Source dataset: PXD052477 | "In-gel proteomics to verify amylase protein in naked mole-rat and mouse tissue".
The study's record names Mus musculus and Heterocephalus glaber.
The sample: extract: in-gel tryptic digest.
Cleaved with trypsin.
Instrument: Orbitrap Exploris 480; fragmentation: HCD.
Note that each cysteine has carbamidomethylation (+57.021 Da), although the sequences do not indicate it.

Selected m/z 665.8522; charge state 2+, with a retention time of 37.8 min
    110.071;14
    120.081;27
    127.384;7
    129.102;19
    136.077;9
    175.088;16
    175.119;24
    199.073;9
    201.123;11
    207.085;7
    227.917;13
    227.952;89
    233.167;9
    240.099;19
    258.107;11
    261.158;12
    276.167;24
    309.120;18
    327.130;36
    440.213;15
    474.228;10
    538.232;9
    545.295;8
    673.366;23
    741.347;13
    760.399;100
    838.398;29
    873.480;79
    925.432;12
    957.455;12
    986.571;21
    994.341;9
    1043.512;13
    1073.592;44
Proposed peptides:
  EQSLLSQELQR 0.99
Modified residues: none | Elemental formula: C55H95N17O21 | Calculated mass: 1329.6888 Da | Precursor error: +0.8 ppm | Matched intensity: 51%
Fragment assignments:
y1 175.119
int(SL) 201.123
b2-H2O 240.099
b2 258.107
b3-H2O 327.130
b4-H2O 440.213
y4 545.295
y5 673.366
y6 760.399
y7 873.480
y8 986.571
y9 1073.592